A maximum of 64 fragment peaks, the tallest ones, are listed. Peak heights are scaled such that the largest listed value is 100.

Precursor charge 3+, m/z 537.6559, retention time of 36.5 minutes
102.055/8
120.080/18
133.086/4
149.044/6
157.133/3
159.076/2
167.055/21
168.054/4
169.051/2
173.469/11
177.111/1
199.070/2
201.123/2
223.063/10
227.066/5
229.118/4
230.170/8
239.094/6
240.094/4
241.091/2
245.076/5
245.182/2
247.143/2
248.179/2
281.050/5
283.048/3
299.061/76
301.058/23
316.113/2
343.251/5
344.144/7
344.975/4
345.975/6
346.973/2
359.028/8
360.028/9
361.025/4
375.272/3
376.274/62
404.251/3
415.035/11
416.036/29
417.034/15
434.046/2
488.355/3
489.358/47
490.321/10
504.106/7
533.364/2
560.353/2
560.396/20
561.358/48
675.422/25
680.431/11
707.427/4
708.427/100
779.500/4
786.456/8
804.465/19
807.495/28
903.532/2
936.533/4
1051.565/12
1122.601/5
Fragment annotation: 120.080 -> imm. F | 201.123 -> internal-VQ[+0.9840]-CO | 229.118 -> internal-VQ[+0.9840] | 230.170 -> cleaved tag | 245.076 -> internal-Q[+0.9840]D | 245.182 -> y2++ | 247.143 -> internal-FV | 316.113 -> internal-Q[+0.9840]DA | 343.251 -> b1 | 344.144 -> internal-VQ[+0.9840]D | 376.274 -> y1 | 489.358 -> y2 | 490.321 -> b2 | 533.364 -> a3 | 560.396 -> y3 | 561.358 -> b3 | 675.422 -> y4 | 680.431 -> a4 | 708.427 -> b4 | 779.500 -> a5 | 786.456 -> y5-H2O | 804.465 -> y5 | 807.495 -> b5 | 903.532 -> y6 | 936.533 -> b6 | 1051.565 -> b7 | 1122.601 -> b8
ID: [+229.1629]-LFAFVQ[+0.9840]DALK[+229.1629] 0.99
PTMs: a TMT 6/10/11-plex tag on the N-terminus, deamidation on Q6 and a TMT 6/10/11-plex tag on K10 | Chemical formula: C72[13C]8H125N13[15N]2O19 | Calculated monoisotopic mass: 1609.9485 Da | Matched intensity: 60% | Bonds covered: 9 of 9 | Source protein: coproporphyrinogen oxidase (CTHT_0005000, G0RY10) | Protein positions: 234-243 | Species: Chaetomium thermophilum | Precursor neutral mass: 1609.946 Da

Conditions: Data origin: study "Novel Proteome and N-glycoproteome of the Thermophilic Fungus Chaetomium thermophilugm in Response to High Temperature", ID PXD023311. The sample was taken from Thermochaetoides thermophila. Recorded for this sample: strain: CGMCC 3.17990; material: mycelium; medium: CCM medium; time: 3 days growth; temperature: 30, 50 and 55 °C mixed in one TMT set; fraction: 13. The proteins underwent trypsin digestion. Fragmentation was carried out by HCD, with Q Exactive Plus as the instrument.